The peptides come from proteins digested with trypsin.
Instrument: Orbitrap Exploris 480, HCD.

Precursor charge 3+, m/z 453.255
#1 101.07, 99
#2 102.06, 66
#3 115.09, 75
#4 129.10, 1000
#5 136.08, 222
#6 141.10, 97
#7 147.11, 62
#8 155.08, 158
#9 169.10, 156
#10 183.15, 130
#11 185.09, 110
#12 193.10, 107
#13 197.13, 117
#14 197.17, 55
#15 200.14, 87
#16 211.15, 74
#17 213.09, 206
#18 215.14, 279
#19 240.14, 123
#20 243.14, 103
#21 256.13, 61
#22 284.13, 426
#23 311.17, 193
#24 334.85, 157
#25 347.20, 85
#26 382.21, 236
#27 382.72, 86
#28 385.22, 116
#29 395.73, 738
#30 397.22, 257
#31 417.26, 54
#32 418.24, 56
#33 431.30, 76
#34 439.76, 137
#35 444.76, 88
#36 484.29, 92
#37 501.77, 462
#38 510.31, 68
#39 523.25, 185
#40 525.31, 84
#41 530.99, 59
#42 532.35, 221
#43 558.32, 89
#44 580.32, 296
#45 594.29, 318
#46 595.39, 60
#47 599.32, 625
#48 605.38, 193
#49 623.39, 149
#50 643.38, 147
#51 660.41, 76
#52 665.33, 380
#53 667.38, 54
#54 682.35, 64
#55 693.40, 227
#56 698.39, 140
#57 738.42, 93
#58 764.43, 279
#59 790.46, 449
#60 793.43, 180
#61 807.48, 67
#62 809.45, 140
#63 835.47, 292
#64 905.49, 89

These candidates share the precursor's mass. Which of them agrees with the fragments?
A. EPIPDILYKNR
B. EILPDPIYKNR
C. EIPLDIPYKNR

Result: B, EILPDPIYKNR. A count of matched b and y ions gives 4 for A, 10 for B and 7 for C.

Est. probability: 0.99
What each peak is: 102.06: a1, 136.08: imm. Y, 215.14: a2, 243.14: b2, 334.85: y8³⁺, 347.20: y5²⁺, 395.73: y6²⁺, 417.26: y3, 501.77: y8²⁺, 558.32: y9²⁺, 580.32: y4, 693.40: y5, 790.46: y6, 905.49: y7
Another precursor seems to contribute: RIDVDVQTGKVK (3+, m/z 453.27): 147.11: y1, 385.22: b3, 431.30: y4, 484.29: b4, 532.35: y5, 599.32: b5, 660.41: y6, 698.39: b6